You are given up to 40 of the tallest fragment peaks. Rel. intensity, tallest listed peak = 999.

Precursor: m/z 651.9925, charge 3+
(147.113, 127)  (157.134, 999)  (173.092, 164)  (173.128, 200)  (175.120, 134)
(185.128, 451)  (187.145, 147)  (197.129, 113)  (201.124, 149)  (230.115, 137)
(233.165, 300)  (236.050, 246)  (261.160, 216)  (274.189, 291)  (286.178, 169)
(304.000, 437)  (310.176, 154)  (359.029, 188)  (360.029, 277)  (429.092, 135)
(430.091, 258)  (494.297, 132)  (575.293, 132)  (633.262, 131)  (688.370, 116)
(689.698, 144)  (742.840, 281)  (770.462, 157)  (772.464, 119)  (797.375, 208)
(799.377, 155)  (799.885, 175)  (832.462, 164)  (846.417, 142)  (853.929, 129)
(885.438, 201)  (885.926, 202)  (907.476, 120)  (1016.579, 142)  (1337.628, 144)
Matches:
- AIATLM[Oxidation]SDEVFHEIAYK [0.99]
Mods: oxidation on M6; Elemental formula: C88H136N20O28S; Calculated monoisotopic mass: 1952.9554 Da; Precursor mass error: +0.2 ppm; Intensity explained: 34%; From protein: Solute carrier family 4 member 4a isoform X1 (slc4a4a, A0AC58JKC2); Organism: Danio rerio; Neutral mass: 1952.956 Da; Order not shown by the fragments: A1-I2, A3-T4, S7-E13, I14-A15
Annotation:
147.113 y1
310.176 y2
494.297 y4
1337.628 y11
742.840 y12 2+
799.377 y13 2+
185.128 b2
157.134 a2
286.178 internal-IAT
799.885 y13 2+ isotope

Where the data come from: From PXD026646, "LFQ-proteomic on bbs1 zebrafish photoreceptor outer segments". Material from Danio rerio was analysed. Proteins were subjected to digestion with trypsin. Fragment spectra were generated by HCD and measured on Q Exactive HF.